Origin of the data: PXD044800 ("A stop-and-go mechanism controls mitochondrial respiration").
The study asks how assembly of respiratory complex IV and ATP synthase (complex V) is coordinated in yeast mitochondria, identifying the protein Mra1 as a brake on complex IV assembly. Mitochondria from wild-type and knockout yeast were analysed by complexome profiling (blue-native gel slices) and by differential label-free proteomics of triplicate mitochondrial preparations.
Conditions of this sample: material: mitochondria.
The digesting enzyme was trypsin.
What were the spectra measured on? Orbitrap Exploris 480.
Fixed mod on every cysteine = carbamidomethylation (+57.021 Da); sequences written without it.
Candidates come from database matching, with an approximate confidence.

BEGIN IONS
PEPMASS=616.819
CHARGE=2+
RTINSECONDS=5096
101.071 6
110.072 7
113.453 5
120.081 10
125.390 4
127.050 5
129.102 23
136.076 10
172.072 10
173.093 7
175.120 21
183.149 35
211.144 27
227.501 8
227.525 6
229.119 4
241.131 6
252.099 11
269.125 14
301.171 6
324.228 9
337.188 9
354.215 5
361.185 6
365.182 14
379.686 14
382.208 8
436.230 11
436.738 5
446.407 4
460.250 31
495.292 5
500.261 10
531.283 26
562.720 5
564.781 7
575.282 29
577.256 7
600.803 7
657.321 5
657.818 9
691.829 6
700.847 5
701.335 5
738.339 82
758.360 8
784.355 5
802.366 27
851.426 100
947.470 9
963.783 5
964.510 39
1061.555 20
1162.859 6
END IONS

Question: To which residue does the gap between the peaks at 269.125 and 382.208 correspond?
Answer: The two peaks differ by 113.083; this matches leucine or isoleucine (L/I), residue mass 113.084.

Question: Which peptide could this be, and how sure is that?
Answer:
1. GNPLLYDGVER, 99%

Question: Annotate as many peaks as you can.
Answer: y7 851.43; y6 738.34; y8 964.51; internal-PL-28 183.15; y4 460.25; y5 575.28; internal-PL 211.14; y9(2+) 531.28; y1 175.12; y9 1061.56; b3 269.13; b4-17 365.18; b3-17 252.10; imm(Y) 136.08; b2 172.07; y8-17 947.47; internal-PLL 324.23; b4 382.21; a3 241.13; a4 354.22; b5 495.29; internal-VE 229.12